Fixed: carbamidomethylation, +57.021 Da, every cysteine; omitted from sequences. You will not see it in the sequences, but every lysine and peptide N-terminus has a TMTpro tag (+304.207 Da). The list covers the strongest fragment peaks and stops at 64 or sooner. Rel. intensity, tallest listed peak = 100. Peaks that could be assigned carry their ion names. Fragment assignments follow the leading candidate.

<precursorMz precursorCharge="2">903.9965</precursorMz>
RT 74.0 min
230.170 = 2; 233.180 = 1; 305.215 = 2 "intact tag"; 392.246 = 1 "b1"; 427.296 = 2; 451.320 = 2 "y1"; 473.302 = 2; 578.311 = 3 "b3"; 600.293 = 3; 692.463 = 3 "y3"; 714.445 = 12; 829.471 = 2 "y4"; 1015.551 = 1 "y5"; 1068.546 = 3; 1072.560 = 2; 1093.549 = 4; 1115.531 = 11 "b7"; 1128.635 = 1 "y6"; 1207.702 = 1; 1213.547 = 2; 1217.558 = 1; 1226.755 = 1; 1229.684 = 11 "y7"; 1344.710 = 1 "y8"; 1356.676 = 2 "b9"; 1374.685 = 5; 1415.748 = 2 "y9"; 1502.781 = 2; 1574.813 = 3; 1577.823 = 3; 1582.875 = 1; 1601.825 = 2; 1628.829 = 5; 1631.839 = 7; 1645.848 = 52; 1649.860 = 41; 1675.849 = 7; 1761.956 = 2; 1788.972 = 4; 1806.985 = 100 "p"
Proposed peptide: SADTLWDIQK + a sodium ion in place of a proton (+21.982 Da) (site open)
Probability correct: 40%
Measured neutral mass: 1805.978 Da

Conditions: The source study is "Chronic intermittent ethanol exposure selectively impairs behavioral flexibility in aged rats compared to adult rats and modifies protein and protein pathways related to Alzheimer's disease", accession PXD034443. Sample species: Rattus norvegicus. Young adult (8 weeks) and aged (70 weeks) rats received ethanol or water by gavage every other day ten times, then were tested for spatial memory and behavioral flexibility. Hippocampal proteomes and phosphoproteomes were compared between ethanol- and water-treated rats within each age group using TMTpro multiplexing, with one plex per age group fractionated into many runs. Sample conditions: material: hippocampus; time: aged (70 weeks old at start); tmt mix: ethanol gavage and water gavage rats; fraction: 4. Proteolytic enzyme: trypsin. The measurements were made on Q Exactive HF.